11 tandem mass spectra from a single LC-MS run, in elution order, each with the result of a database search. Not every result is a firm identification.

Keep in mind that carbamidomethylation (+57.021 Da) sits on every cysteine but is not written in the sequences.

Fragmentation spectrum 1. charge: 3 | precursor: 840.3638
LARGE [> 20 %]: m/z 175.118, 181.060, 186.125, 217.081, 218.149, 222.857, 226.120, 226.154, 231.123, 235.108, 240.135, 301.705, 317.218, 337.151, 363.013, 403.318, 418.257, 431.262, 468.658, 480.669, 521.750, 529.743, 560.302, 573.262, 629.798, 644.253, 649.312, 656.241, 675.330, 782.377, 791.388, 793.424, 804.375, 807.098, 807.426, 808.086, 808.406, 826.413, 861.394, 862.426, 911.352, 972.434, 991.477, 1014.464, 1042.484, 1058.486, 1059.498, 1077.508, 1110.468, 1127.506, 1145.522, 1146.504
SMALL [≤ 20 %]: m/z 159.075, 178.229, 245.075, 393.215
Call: IGKHFQDSEFSSS(+79.97)QGEDENVAK
Probability correct: 0.45
Runners-up: IGKHFQDSEFS(+79.97)SSQGEDENVAK, probability 0.35; IGKHFQDSEFSS(+79.97)SQGEDENVAK, probability 0.15
Matched peaks for the leading candidate:
y2: 218.149
y3: 317.218
b4-H2O: 418.257
y4: 431.262
b9^2: 521.750
y10-H3PO4^2: 529.743
y5: 560.302
b11-H2O^2: 629.798
y6: 675.330
y7: 804.375
b7-H2O: 808.406
b7: 826.413
y8: 861.394
b9: 1042.484

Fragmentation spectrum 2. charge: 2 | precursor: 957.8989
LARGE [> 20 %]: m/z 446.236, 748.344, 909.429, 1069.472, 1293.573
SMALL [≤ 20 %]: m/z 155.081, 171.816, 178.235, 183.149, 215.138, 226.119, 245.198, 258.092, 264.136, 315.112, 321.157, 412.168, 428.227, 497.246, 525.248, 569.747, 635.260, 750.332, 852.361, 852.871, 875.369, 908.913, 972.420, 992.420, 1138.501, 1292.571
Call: LPGPCPGS(+79.97)PPPCGDPSSR
Probability correct: 0.90
Runners-up: none close
Matched peaks:
internal PG: 155.081
a2: 183.149
internal PC: 258.092
internal GPC: 315.112
y4-H2O: 428.227
y4: 446.236
b5: 525.248
y11-H3PO4^2: 569.747
b8-H3PO4: 748.344
y17-H3PO4^2: 852.361
y17-H3PO4^2 13C: 852.871
y8: 875.369
parent-H3PO4^2: 908.913
y9: 972.420
y10: 1069.472
y11-H3PO4: 1138.501
y13-H3PO4: 1292.571
y13-H3PO4 13C: 1293.573

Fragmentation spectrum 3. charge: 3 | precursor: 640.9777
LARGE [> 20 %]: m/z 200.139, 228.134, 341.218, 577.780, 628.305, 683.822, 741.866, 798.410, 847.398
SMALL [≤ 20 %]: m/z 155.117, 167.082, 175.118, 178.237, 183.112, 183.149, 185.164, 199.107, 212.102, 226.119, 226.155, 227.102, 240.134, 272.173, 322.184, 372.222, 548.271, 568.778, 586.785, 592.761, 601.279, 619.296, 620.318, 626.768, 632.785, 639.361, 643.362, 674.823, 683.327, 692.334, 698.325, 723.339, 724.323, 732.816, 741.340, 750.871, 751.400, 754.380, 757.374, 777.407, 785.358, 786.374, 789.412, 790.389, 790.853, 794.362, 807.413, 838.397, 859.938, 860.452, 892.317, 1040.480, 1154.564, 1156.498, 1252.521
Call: NILVQTPESES(+79.97)PQSRR
Probability correct: 0.75
Runners-up: NILVQTPES(+79.97)ESPQSRR, probability 0.10
Matched peaks for the leading candidate:
y1: 175.118
internal TP: 199.107
a2: 200.139
internal PQ: 226.119
internal PE: 227.102
b2: 228.134
y5^2: 322.184
b3: 341.218
y10-H3PO4^2: 577.780
y10^2: 626.768
y11-H3PO4^2: 628.305
y5: 643.362
y12-H3PO4^2: 692.334
y13-H3PO4^2: 741.866
y13^2: 790.853
y14-H3PO4^2: 798.410
y14-H2O^2: 838.397
y14^2: 847.398
y10: 1252.521

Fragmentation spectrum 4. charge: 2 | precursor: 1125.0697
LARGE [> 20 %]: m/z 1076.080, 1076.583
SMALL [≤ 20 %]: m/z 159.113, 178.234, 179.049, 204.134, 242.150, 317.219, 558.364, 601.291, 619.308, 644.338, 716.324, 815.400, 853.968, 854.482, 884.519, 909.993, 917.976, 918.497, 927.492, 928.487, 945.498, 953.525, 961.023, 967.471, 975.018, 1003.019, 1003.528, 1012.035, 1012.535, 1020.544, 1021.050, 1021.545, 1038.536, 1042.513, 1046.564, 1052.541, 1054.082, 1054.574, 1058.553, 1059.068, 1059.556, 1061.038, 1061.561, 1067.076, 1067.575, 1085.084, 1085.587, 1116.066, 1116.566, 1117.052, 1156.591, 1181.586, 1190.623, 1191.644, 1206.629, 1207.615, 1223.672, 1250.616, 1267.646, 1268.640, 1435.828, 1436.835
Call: SVEERDVINRS(+79.97)PTQLQLGK
Probability correct: 0.98
Runners-up: none close
Matched peaks:
a2: 159.113
y2: 204.134
y3: 317.219
y5: 558.364
b5: 601.291
b6: 716.324
b7: 815.400
y8: 884.519
b16-H3PO4^2: 917.976
y16-H3PO4^2: 918.497
b8: 928.487
y9-H3PO4: 953.525
b18-H3PO4^2: 1003.019
b18-H3PO4^2 13C: 1003.528
b9: 1042.513
parent-H3PO4^2: 1076.080
parent-H3PO4^2 13C: 1076.583
parent-H2O^2: 1116.066
parent-NH3^2: 1116.566
b10-NH3: 1181.586
y10: 1207.615
y11-H3PO4: 1223.672
b11-H3PO4: 1267.646
b11-H3PO4 13C: 1268.640
y13-H3PO4: 1435.828
y13-H3PO4 13C: 1436.835

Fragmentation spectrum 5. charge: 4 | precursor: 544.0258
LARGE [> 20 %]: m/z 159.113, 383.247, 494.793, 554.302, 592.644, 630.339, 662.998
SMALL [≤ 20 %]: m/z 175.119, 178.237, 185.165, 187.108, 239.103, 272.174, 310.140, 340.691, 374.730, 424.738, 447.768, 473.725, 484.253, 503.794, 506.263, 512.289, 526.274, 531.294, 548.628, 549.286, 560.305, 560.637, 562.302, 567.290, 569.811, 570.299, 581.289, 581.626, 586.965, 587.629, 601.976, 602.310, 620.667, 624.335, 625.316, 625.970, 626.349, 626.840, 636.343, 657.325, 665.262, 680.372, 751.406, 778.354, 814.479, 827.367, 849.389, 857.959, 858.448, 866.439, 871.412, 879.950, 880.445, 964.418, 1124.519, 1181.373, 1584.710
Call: SVLDS(+79.97)PSRLDEEHRLIAR
Probability correct: 0.90
Runners-up: SVLDSPS(+79.97)RLDEEHRLIAR, probability 0.05
Matched peaks for the leading candidate:
a2: 159.113
y1: 175.119
b2: 187.108
y6-NH3^2: 374.730
y6^2: 383.247
y7^2: 447.768
y8^2: 512.289
y13^3: 531.294
b6-H3PO4: 581.289
y14^3: 586.965
y10^2: 626.349
y16^3: 662.998

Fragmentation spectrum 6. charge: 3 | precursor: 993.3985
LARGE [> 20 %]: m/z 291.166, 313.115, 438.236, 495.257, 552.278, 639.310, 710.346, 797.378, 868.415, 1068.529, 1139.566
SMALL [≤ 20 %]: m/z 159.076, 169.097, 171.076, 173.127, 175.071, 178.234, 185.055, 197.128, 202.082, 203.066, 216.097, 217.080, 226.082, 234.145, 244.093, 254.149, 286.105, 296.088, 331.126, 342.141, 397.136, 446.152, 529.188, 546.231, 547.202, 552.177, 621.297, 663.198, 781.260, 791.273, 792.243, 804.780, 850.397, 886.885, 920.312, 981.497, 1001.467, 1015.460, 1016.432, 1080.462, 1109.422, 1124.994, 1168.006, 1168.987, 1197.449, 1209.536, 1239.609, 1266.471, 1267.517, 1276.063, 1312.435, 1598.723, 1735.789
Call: DSQDTSAEQS(+79.97)DHDDEVASLASASGGFGSK
Probability correct: 0.60
Runners-up: DSQDTS(+79.97)AEQSDHDDEVASLASASGGFGSK, probability 0.40
Matched peaks for the leading candidate:
internal SA: 159.076
a2: 175.071
b2-H2O: 185.055
internal SGG: 202.082
b2: 203.066
internal SQ: 216.097
internal DT: 217.080
y2: 234.145
internal QD: 244.093
y3: 291.166
b3-H2O: 313.115
b3: 331.126
y4: 438.236
b4: 446.152
y5: 495.257
b5-H2O: 529.188
b5: 547.202
y6: 552.278
y7-H2O: 621.297
y7: 639.310
y8: 710.346
y9: 797.378
y10-H2O: 850.397
y10: 868.415
b16^2: 920.312
y11: 981.497
y12: 1068.529
y13: 1139.566

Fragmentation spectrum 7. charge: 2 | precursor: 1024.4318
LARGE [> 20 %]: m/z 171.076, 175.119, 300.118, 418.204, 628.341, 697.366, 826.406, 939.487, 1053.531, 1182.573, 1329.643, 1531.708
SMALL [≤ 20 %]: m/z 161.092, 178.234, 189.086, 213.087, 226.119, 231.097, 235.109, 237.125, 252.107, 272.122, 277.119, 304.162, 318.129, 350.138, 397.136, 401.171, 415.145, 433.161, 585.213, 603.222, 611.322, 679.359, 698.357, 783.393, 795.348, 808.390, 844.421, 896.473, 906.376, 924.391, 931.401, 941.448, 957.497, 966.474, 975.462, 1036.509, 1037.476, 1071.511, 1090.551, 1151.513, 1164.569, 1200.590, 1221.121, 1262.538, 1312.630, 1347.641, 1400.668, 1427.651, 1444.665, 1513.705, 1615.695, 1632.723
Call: STETSDFENIES(+79.97)PLNER
Probability correct: 0.99
Runners-up: none close
Matched peaks:
a2: 161.092
b2-H2O: 171.076
y1: 175.119
b2: 189.086
internal TE-H2O: 213.087
internal TE: 231.097
internal FE: 277.119
b3-H2O: 300.118
y2: 304.162
b3: 318.129
internal SDF: 350.138
b4-H2O: 401.171
y3: 418.204
b6-H2O: 603.222
y5-NH3: 611.322
y5: 628.341
y6-H3PO4: 697.366
y6: 795.348
y7-H3PO4: 826.406
y7-H2O: 906.376
y7: 924.391
y8-H3PO4: 939.487
y8: 1037.476
y9-H3PO4: 1053.531
y9: 1151.513
y10-H3PO4: 1182.573
y10-H2O: 1262.538
y11-H3PO4: 1329.643
y12-H3PO4: 1444.665
y13-H3PO4: 1531.708

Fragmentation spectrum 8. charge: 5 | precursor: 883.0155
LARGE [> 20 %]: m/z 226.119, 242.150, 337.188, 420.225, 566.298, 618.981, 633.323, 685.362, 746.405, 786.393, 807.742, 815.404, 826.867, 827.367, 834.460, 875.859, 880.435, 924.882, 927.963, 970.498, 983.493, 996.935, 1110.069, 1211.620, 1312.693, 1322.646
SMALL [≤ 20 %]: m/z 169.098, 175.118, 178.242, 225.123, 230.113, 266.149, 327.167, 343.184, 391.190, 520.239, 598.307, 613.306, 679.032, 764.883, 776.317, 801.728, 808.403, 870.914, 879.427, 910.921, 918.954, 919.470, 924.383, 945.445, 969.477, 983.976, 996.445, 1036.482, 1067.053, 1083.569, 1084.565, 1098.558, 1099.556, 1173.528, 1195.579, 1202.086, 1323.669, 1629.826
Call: LQPEQGS(+79.97)PKKCEAEEAEPPAATQPQTSETQISHLLESER
Probability correct: 0.80
Runners-up: LQPEQGSPKKCEAEEAEPPAAT(+79.97)QPQTSETQISHLLESER, probability 0.10
Matched peaks for the leading candidate:
y1: 175.118
b2-NH3: 225.123
b2: 242.150
internal PPA: 266.149
internal TQP: 327.167
internal PPAA: 337.188
y3: 391.190
y4: 520.239
y16^3: 618.981
y5: 633.323
y6: 746.405
y13^2: 764.883
y14^2: 815.404
y15-NH3^2: 870.914
y15^2: 879.427
y16-H2O^2: 918.954
y16^2: 927.963
y8: 970.498
y17-NH3^2: 983.493
y9: 1083.569
y9 13C: 1084.565
y22-NH3^2: 1202.086
y10: 1211.620
y11: 1312.693
y14: 1629.826

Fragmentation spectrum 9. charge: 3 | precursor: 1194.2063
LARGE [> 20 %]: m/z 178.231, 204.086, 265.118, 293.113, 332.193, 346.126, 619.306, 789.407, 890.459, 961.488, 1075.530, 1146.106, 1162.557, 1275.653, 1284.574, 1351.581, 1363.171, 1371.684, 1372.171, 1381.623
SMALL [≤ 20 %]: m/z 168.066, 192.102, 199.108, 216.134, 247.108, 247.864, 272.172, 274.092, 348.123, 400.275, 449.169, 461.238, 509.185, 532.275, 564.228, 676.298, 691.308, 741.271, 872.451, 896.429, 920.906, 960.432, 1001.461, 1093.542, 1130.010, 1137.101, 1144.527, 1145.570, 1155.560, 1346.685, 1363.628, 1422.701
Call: YTEDMTPTEQTPRGS(+79.97)MESLALSNATGLSAEGGAK
Probability correct: 0.40
Runners-up: YTEDMTPTEQTPRGSMES(+79.97)LALSNATGLSAEGGAK, probability 0.30; YTEDMTPTEQT(+79.97)PRGSMESLALSNATGLSAEGGAK, probability 0.15
Matched peaks for the leading candidate:
internal TP: 199.108
b2-H2O: 247.108
b2: 265.118
y4: 332.193
internal TED: 346.126
internal DMT: 348.123
y5: 461.238
b4: 509.185
y6: 532.275
y7: 619.306
b6: 741.271
y9: 789.407
y10-H2O: 872.451
y10: 890.459
y11: 961.488
y12: 1075.530
y23-H3PO4^2: 1093.542
y13: 1162.557
y14: 1275.653
y15: 1346.685
y27-NH3^2: 1363.628
y28-H3PO4^2: 1371.684

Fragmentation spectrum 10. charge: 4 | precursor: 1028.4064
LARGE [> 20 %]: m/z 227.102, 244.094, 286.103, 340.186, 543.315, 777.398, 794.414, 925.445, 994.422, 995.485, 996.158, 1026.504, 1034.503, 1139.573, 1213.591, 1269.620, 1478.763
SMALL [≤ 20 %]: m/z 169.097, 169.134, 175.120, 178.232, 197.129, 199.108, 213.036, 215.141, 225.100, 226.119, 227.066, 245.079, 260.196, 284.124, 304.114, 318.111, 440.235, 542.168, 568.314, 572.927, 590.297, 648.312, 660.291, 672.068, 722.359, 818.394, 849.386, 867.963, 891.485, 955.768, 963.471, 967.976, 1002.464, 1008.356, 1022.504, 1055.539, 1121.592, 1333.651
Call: DQCCSGKGDMS(+79.97)DEDDENEFFDAPEIITMPENLGHK
Probability correct: 0.55
Runners-up: DQCCS(+79.97)GKGDMSDEDDENEFFDAPEIITMPENLGHK, probability 0.05
Matched peaks for the leading candidate:
b2-NH3: 227.066
b2: 244.094
internal DAP: 284.124
y6-H2O^2: 340.186
y5: 568.314
internal PENLGH: 648.312
y7-NH3: 777.398
y7: 794.414
y8: 925.445
b9: 1008.356
y9: 1026.504
y10-H2O: 1121.592
y10: 1139.573
y13: 1478.763

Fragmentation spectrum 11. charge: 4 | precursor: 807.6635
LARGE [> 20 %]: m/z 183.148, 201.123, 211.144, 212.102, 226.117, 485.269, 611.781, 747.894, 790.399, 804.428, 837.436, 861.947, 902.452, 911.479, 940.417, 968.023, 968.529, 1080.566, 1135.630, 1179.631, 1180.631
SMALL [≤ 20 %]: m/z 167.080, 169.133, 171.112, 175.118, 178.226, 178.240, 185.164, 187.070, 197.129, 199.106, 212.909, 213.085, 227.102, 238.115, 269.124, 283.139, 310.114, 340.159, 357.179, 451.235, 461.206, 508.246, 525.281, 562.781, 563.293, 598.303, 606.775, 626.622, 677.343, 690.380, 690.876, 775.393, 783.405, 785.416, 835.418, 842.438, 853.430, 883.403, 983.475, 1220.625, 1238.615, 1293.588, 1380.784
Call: KT(+79.97)PESFLGPNAALVDLDSLVSRPGPTPPGSK
Probability correct: 0.85
Runners-up: none close
Matched peaks:
internal LG: 171.112
internal PT: 199.106
internal SL: 201.123
internal PN: 212.102
internal PE: 227.102
internal GPN: 269.124
internal PNA: 283.139
b2: 310.114
internal GPNA: 340.159
y5: 485.269
b11-H3PO4^2: 562.781
b12-H3PO4^2: 598.303
b11^2: 611.781
y14^2: 690.380
y14^2 13C: 690.876
y15^2: 747.894
b7-H3PO4: 785.416
y16^2: 804.428
y9: 837.436
b8-H3PO4: 842.438
y17-NH3^2: 853.430
y17^2: 861.947
b7: 883.403
y18^2: 911.479
b8: 940.417
y19^2: 968.023
y19^2 13C: 968.529
y11: 1080.566
y12: 1179.631
y12 13C: 1180.631
b12: 1293.588

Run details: Origin (species): Mus musculus. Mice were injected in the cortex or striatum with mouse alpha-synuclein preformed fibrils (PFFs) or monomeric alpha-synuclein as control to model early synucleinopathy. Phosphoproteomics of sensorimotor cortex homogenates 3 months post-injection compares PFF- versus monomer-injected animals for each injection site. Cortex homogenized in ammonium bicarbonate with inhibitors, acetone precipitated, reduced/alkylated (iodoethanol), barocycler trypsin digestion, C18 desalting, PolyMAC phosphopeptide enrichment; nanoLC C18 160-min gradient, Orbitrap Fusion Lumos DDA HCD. Experimental condition: strain: C57; material: sensorimotor cortex homogenate; treatment: alpha-synuclein preformed fibrils; time: 3 months post-injection; extract: phosphopeptide enrichment (PolyMAC). Peptides were generated by digestion with trypsin. MS2 spectra: HCD, acquired on Orbitrap Fusion Lumos.